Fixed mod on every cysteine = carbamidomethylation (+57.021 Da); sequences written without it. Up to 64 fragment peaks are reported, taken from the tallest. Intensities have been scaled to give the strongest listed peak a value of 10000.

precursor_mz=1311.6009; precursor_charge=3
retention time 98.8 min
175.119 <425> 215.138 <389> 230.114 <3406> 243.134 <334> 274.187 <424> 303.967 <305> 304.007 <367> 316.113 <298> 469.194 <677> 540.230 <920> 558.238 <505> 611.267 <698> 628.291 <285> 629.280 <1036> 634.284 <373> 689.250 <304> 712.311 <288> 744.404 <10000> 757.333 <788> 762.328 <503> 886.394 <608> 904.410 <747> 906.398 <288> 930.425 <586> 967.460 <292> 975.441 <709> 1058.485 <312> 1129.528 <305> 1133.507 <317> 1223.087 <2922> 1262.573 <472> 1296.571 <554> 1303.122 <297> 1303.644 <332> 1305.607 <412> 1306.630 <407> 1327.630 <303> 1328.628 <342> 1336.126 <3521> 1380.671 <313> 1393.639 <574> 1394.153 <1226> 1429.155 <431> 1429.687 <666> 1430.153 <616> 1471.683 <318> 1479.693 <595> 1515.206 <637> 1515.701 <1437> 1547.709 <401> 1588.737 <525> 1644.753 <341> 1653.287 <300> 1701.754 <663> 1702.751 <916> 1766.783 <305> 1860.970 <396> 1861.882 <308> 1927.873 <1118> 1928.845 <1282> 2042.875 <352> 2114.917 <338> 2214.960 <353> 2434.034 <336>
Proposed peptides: {"EIEDAAQFATADPEPPLEELGYHIYCNDPPFEVR": 0.90}
Mods: only the fixed ones
Molecular formula: C176H254N42O59S
Monoisotopic mass: 3931.7887 Da
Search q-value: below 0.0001
Order not shown by the fragments: E1-I2, E3-A5, P13-E14, P15-L20, G21-I24, C26-D28, P29-E32
Ion assignments: 175.119 y1, 215.138 a2, 243.134 b2, 274.187 y2, 316.113 internal-EDA, 469.194 b4-H2O, 540.230 b5-H2O, 558.238 b5, 611.267 b6-H2O, 629.280 b6, 744.404 y6, 757.333 b7, 886.394 b8-H2O, 904.410 b8, 975.441 b9, 1058.485 b10-H2O, 1129.528 b11-H2O, 1133.507 y9, 1223.087 y20++, 1262.573 b12, 1296.571 y10, 1305.607 precursor-H2O+++, 1327.630 y22-NH3++, 1336.126 y22++, 1393.639 y23++, 1429.155 y24++, 1471.683 b26-H2O++, 1479.693 y25++, 1515.206 y26++, 1515.701 y26++ M+1, 1588.737 y27++, 1766.783 y14, 1861.882 y15-H2O

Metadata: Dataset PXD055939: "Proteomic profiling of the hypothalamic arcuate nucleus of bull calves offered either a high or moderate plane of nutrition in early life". Taxon: Bos taurus. Sample details: material: hypothalamic arcuate nucleus. The protein sample was treated with trypsin for digestion. Instrument: Q Exactive HF; fragmentation: HCD.